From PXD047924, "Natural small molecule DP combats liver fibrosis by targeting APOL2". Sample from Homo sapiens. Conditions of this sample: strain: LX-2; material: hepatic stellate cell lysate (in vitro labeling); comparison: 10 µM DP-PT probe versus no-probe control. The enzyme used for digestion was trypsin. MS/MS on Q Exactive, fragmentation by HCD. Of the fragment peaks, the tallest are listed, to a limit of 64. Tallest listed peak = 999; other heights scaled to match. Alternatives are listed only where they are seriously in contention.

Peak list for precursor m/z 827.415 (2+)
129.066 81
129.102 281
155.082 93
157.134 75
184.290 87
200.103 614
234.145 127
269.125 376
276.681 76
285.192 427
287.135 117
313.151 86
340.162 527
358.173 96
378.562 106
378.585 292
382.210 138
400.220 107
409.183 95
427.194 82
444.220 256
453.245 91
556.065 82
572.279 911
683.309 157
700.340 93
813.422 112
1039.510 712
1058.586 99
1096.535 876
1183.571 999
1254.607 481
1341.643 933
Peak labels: 1183.57 -> y12, 1341.64 -> y14, 572.28 -> y6, 1096.54 -> y11, 1039.51 -> y10, 200.10 -> b3, 1254.61 -> y13, 129.10 -> y1-H2O, 444.22 -> y4, 683.31 -> y7-NH3, 382.21 -> b5-H2O, 234.15 -> y2, 813.42 -> y8, 400.22 -> b5, 155.08 -> internal GP, 700.34 -> y7, 453.25 -> b6-H2O, 313.15 -> internal ASGP, 427.19 -> y4-NH3, 129.07 -> b2
Best hit: AGAISASGPELQGAGH[Oxidation]SK (0.75); something else (0.25)
Observed mass: 1652.815 Da